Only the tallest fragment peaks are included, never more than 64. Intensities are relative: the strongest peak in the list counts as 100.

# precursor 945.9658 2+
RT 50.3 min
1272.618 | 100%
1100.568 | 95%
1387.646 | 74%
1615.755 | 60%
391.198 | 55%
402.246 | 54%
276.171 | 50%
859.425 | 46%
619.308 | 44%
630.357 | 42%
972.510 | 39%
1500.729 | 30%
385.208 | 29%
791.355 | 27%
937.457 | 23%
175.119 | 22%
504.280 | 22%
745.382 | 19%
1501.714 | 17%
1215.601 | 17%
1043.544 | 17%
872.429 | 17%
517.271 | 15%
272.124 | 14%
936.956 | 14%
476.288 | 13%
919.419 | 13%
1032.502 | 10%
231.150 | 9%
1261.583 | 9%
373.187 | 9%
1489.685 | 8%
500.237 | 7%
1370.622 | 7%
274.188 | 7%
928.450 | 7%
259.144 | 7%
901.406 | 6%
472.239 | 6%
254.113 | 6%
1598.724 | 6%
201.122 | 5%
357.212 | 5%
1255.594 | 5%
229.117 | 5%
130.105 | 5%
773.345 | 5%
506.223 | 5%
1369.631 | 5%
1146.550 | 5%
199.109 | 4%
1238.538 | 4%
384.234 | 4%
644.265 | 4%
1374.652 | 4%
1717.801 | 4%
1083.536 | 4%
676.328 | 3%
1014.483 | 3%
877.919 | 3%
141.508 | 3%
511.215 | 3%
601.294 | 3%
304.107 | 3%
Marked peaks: 175.119 y1, 274.188 y2, 402.246 y3, 517.271 y4, 630.357 y5, 745.382 y6, 859.425 y7, 972.510 y8, 1043.544 y9, 1100.568 y10, 1215.601 y11, 1272.618 y12, 1387.646 y13, 1500.729 y14, 1615.755 y15, 872.429 y16 2+, 276.171 b2, 391.198 b3, 504.280 b4, 619.308 b5, 676.328 b6, 791.355 b7, 919.419 b9, 1032.502 b10, 1146.550 b11, 1374.652 b13, 1489.685 b14, 384.234 y3-H2O, 1083.536 y10-NH3, 1255.594 y12-NH3, 1369.631 y13-H2O, 1370.622 y13-NH3, 1598.724 y15-NH3, 259.144 b2-NH3, 373.187 b3-H2O, 601.294 b5-H2O, 773.345 b7-H2O, 901.406 b9-H2O, 1014.483 b10-H2O, 476.288 a4, 936.956 p-H2O 2+, 937.457 p-NH3 2+, 201.122 internal-DI-CO, 229.117 internal-DI, 357.212 internal-KDI, 472.239 internal-KDIN[Deamidated]
ID: FKDIN[Deamidated]GDGAINDLDQVR - 99%
Mods: deamidation on N5 | Precursor error: +2.7 ppm | Cleavages seen: 16 of 16 | Neutral mass: 1889.917 Da

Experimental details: The sample was prepared from Maribacter sp. MAR_2009_72. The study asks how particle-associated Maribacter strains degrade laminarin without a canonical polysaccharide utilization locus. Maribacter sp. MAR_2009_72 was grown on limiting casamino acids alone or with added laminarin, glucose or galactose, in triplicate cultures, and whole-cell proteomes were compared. Sample conditions: strain: MAR_2009_72 (DSM 29384); material: cells; medium: HaHa_100V with 0.3 g/L casamino acids; treatment: galactose; dose: 2 g/L; time: harvest at OD600 0.25. The proteins had been digested by trypsin. Acquired on Q Exactive HF with HCD.